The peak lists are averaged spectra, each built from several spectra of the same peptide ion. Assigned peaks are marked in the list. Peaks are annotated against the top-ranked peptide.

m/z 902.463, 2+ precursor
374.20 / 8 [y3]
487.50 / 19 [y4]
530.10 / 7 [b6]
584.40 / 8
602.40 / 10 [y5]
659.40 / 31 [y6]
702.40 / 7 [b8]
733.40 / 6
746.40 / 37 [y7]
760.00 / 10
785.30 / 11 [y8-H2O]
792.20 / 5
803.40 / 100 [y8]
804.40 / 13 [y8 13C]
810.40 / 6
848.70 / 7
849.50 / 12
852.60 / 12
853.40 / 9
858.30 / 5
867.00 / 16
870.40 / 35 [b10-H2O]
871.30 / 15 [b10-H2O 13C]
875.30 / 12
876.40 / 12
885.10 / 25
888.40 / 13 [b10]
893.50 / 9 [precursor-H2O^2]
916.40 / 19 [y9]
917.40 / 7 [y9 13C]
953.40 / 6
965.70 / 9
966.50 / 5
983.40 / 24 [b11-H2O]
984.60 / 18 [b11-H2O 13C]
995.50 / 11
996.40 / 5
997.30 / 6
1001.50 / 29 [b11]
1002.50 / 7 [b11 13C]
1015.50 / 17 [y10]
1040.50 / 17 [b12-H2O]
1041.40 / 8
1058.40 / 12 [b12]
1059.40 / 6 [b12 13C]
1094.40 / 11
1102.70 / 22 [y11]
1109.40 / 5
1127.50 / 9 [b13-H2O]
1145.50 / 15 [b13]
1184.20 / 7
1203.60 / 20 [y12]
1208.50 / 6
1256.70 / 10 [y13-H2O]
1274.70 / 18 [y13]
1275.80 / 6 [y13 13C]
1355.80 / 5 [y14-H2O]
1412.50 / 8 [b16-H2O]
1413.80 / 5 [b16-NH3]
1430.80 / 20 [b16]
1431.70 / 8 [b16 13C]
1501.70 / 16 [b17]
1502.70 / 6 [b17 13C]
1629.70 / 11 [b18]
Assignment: SNSAAVATSVIGSGDLAQR
ID confidence: 99%
Modifications: none
Monoisotopic mass: 1802.9123 Da
Share of listed intensity explained: 74%
Cleavages seen: 13 of 18
Protein match: Transcription factor atf1 (atf1, P52890)
Protein positions: 543-561
Species: Schizosaccharomyces pombe
Residues the ladder does not order: S1-V6

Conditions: The sample was obtained from Schizosaccharomyces pombe. The fragmentation method was CID. Fragment masses are of low resolution, good to about 0.5 m/z.